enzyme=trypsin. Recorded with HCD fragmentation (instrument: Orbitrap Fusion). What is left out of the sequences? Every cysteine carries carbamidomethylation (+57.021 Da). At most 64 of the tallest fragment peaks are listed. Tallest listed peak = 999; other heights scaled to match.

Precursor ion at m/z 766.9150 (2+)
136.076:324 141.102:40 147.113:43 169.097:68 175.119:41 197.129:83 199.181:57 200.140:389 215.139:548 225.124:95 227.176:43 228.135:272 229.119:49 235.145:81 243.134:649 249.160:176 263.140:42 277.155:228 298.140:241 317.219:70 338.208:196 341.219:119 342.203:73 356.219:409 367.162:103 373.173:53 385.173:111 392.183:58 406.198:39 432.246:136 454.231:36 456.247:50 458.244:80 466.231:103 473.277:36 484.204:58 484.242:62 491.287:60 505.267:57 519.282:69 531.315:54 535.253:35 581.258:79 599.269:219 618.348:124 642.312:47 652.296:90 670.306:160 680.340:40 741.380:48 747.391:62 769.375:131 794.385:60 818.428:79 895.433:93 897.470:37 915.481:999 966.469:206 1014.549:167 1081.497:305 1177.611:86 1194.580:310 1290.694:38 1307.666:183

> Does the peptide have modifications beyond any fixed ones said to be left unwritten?
Negative.

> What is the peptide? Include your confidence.
EILYVPAESVDAVK
ID confidence: 99%

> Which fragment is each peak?
915.48 [b8], 243.13 [b2], 215.14 [a2], 356.22 [b3], 136.08 [imm. Y], 298.14 [int(PAE)], 277.16 [int(LY)], 599.27 [int(PAESVD)], 338.21 [b3-H2O], 249.16 [int(LY-CO)], 1014.55 [y10], 432.25 [y4], 618.35 [b5], 385.17 [int(PAES)], 225.12 [b2-H2O], 1177.61 [y11], 197.13 [int(VP)], 235.15 [int(YV-CO)], 458.24 [y9++], 818.43 [y8], 317.22 [y3], 519.28 [b4], 169.10 [int(PA)], 484.24 [int(PAESV)], 747.39 [y7], 491.29 [a4], 199.18 [int(IL-CO)], 531.32 [y5], 373.17 [int(SVDA)], 147.11 [y1], 227.18 [int(IL)], 263.14 [int(YV)], 141.10 [int(PA-CO)], 1290.69 [y12], 897.47 [b8-H2O], 473.28 [int(LYVP)]
Probable co-eluting peptide: NIIIDATNSSSMLR (2+, m/z 767.90): 175.12 [y1], 228.14 [b2], 341.22 [b3], 680.34 [y6], 794.39 [y7], 895.43 [y8], 966.47 [y9], 1081.50 [y10], 1194.58 [y11], 1307.67 [y12]